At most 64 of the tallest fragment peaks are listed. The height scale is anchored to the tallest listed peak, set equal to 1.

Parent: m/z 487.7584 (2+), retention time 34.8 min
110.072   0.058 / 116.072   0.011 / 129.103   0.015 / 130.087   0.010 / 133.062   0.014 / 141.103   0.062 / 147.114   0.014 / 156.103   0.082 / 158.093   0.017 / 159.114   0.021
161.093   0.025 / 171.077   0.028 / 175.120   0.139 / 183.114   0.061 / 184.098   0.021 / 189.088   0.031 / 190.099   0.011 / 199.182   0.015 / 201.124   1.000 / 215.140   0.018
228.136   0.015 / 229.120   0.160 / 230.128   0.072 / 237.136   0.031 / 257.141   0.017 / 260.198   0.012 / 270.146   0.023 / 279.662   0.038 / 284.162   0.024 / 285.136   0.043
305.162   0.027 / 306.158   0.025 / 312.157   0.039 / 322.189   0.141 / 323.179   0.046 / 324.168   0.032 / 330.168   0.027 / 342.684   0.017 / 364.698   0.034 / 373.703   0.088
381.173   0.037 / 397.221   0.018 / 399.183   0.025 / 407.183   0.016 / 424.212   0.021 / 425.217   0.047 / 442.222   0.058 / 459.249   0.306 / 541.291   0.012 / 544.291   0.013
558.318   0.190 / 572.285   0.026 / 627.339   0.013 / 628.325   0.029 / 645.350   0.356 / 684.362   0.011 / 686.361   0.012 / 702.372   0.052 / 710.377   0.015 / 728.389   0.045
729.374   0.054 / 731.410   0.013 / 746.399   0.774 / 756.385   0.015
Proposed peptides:
1. N[Deamidated]ITSVHFR [0.99]
Chemical formula: C43H67N13O13
Monoisotopic mass: 973.4981 Da
Cleavages seen: 6 of 7
Protein's organism: Homo sapiens
Order taken from the database: N1-I2
Interpreted peaks: 110.072: Imm-H, 158.093: y1-NH3, 161.093: internal TS-CO, 171.077: internal TS-H2O, 175.120: y1, 189.088: internal TS, 201.124: a2, 215.140: internal IT, 229.120: b2, 237.136: internal VH, 257.141: internal HF-CO, 279.662: y4++, 285.136: internal HF, 305.162: y2-NH3, 306.158: internal SVH-H2O, 312.157: b3-H2O, 322.189: y2, 323.179: y5++, 324.168: internal SVH, 330.168: b3, 364.698: y6-H2O++, 373.703: y6++, 425.217: internal TSVH, 442.222: y3-NH3, 459.249: y3, 541.291: y4-NH3, 558.318: y4, 627.339: y5-H2O, 628.325: y5-NH3, 645.350: y5, 728.389: y6-H2O, 729.374: y6-NH3, 746.399: y6

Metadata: The sample under study is from Homo sapiens. Fragment ions were generated by HCD.